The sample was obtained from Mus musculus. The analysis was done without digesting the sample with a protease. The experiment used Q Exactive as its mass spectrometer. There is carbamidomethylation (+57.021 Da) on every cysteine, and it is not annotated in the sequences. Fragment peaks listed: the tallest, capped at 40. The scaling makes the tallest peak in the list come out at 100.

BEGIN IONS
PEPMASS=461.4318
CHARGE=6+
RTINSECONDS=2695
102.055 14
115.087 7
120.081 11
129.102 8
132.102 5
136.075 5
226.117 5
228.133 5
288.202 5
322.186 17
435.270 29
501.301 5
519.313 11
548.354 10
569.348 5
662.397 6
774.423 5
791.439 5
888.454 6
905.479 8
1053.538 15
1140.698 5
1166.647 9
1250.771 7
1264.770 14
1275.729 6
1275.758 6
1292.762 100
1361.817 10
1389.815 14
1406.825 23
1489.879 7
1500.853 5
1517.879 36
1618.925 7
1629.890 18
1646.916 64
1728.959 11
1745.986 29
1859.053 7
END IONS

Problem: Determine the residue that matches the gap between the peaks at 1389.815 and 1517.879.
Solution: The gap equals 128.064 and corresponds to glutamine (Q), which has a residue mass of 128.059.

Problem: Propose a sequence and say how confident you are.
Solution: RPKHPIKHQGLPQEVLNENLLRF - secure, 99%

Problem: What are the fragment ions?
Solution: y2 +RF (322.186); y3 +L (435.270); y4 +L (548.354); y5 +N (662.397); y6 +E (791.439); y7 +N (905.479); b4 (519.313); b11 (1292.762); b12 +P (1389.815); b13 +Q (1517.879); b14 +E (1646.916); b15 +V (1745.986); b16 +L (1859.053); y7-NH3 (888.454); b4-H2O (501.301); b11-NH3 (1275.729); b13-NH3 (1500.853); b14-NH3 (1629.890); b15-NH3 (1728.959); a11 (1264.770); a12 (1361.817); a13 (1489.879); a14 (1618.925); int PQ (226.117); int LN (228.133); immonium E (102.055); immonium F (120.081)

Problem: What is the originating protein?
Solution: Alpha-S1-casein (CSN1S1, P02662, Bos taurus), residues 16 to 38.

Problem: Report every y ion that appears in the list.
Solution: y2, y3, y4, y5, y6 and y7.